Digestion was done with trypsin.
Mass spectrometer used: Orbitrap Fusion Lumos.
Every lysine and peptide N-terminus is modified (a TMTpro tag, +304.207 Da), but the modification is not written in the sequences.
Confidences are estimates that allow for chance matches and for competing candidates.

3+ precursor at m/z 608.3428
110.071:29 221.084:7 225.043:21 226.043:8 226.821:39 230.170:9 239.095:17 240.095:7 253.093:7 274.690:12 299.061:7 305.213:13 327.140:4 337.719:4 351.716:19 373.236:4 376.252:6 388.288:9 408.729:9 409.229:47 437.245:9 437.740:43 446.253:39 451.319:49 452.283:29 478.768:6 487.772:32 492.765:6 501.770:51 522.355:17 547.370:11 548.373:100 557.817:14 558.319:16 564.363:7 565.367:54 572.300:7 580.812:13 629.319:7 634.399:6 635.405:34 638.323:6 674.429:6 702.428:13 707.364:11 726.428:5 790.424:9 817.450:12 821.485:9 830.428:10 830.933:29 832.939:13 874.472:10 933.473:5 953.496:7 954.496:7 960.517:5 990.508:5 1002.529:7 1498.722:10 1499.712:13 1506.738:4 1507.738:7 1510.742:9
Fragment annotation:
451.319  y1 +K
548.373  y2 +P
274.690  y2^2+
635.405  y3 +S
821.485  y4 +W
452.283  b1 +F
565.367  b2 +L
702.428  b3 +H
351.716  b3^2+
817.450  b4 +D
409.229  b4^2+
874.472  b5 +G
437.740  b5^2+
1002.529  b6 +Q
501.770  b6^2+
638.323  b8^2+ +WS
492.765  b6-H2O^2+
629.319  b8-H2O^2+
674.429  a3
253.093  int. HD
110.071  imm(H)
305.213  intact tag
Assignment: FLHDGQWSPK - 99%
Elemental formula: C73[13C]14H129N17[15N]4O21
Calculated monoisotopic mass: 1822.0023 Da
Mass error: +2.3 ppm
Intensity explained: 54%
Bond coverage: 9 of 9
Stretches of unproven order: none